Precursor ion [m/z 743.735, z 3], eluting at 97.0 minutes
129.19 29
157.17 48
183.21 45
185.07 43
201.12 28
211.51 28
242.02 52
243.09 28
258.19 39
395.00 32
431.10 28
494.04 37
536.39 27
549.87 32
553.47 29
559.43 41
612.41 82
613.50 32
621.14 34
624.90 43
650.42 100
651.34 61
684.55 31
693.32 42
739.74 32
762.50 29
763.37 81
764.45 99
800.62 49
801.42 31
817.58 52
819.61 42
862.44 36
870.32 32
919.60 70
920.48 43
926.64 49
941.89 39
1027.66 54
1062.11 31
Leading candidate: TVGFVANQPLVLAGVLDSDASR
Confidence in the match: good
Backbone bonds with an ion: 8 of 21
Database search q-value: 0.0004
Fragment matches: y6 (650.42); y7 (763.37); y8 (862.44); y9 (919.60); b2 (201.12); b3 (258.19); b8 (817.58); b10 (1027.66); b14++ (684.55); y1-H2O (157.17); y9 isotope (920.48)

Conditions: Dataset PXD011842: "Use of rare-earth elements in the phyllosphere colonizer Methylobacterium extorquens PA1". Sampled organism(s): Methylorubrum extorquens PA1. Sample conditions: strain: PA1; material: bacterial cells. The protease used was trypsin. How were the spectra acquired? On Orbitrap Fusion, using HCD. Expect fragment mass errors of up to 0.5 m/z.